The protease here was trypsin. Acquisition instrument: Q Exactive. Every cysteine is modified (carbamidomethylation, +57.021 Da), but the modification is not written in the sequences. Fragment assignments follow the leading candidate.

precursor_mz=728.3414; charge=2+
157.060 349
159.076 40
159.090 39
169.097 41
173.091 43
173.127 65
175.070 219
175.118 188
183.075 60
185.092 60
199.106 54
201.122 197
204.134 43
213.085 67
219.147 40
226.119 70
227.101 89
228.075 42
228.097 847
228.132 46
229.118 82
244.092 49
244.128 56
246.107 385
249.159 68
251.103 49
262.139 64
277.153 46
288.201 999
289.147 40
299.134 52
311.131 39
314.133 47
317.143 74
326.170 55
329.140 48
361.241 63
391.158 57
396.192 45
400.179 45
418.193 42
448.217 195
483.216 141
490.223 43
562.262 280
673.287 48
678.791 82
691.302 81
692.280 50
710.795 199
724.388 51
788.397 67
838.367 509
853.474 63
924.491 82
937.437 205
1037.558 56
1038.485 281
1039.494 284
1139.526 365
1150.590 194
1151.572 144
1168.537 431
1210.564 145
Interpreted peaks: b3-H2O 228.097, y6 838.367, b3 246.107, y9 1139.526, b2-H2O 157.060, y8 M+1 1039.494, y8 1038.485, y4 562.262, b2 175.070, y7 937.437, internal TV 201.122, y3 448.217, y10 1210.564, y5 691.302, b4 317.143, internal TV-CO 173.127, y2 262.139, internal FEN 391.158, y2-H2O 244.128, b4-H2O 299.134, internal EN 244.092, y5-H2O 673.287, b5-H2O 400.179, internal AT 173.091, b5 418.193, internal SA 159.076, a4 289.147, imm(W) 159.090
Possible peptides:
1. SSAATTVFENWDK (0.99)
Elemental formula: C64H94N16O23 | Matched intensity: 56% | Neutral mass: 1454.668 Da | Termini: one end was not made by the enzyme